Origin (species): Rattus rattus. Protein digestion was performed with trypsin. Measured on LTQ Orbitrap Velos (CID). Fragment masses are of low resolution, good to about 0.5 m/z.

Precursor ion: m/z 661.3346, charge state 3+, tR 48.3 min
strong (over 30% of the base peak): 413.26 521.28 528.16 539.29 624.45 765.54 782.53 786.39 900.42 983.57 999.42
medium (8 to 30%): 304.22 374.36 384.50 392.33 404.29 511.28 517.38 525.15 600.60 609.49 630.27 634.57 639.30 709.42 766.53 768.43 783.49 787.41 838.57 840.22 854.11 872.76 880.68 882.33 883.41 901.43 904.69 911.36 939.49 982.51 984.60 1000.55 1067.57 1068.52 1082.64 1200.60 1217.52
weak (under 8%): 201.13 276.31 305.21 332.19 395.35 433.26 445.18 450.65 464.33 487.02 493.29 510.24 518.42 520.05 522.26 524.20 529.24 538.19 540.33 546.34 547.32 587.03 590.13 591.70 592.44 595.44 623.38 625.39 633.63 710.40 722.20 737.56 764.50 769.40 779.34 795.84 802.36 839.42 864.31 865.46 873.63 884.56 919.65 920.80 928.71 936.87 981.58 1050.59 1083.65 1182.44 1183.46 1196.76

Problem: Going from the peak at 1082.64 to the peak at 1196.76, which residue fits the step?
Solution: A gap of 114.12 fits asparagine (N), residue mass 114.04.

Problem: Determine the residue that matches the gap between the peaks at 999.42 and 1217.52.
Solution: A residue mass of 218.07, that of tryptophan (W) with dioxidation, matches the observed gap of 218.10.

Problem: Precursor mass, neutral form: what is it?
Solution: 1980.982 Da, found by subtracting 1.00728 from the m/z and multiplying the difference by 3.

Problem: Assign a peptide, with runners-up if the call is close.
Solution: (itraq8)-SFLIW(diox)VNEEDHTR [0.90]

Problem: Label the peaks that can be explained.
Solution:
m/z 276.31: y2
m/z 392.33: b1
m/z 413.26: y3
m/z 450.65: y7 2+
m/z 510.24: y4-H2O
m/z 511.28: y4-NH3 or a2
m/z 521.28: b2-H2O
m/z 522.26: b2-H2O M+1
m/z 528.16: y4
m/z 529.24: y4 M+1
m/z 539.29: b2
m/z 540.33: b2 M+1
m/z 609.49: y9 2+
m/z 624.45: a3
m/z 639.30: y5-H2O
m/z 765.54: b4
m/z 766.53: b4 M+1
m/z 786.39: y6
m/z 787.41: y6 M+1
m/z 795.84: y12 2+
m/z 854.11: b11 2+
m/z 883.41: y7-NH3
m/z 884.56: y7-NH3 M+1
m/z 900.42: y7
m/z 901.43: y7 M+1
m/z 904.69: b12 2+
m/z 983.57: b5
m/z 984.60: b5 M+1
m/z 999.42: y8
m/z 1000.55: y8 M+1
m/z 1082.64: b6
m/z 1083.65: b6 M+1
m/z 1196.76: b7
m/z 1217.52: y9

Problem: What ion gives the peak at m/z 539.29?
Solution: The signal at m/z 539.29 corresponds to b2, namely the first 2 residues (SF), charge 1+.

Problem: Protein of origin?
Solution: Creatine kinase U-type, mitochondrial (Ckmt1, P25809, Rattus norvegicus), residues 258 to 270.

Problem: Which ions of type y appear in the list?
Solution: y2, y3, y4, y6, y7, y8, y9 and y12.

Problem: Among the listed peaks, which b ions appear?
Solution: b1, b2, b4, b5, b6, b7, b11 and b12.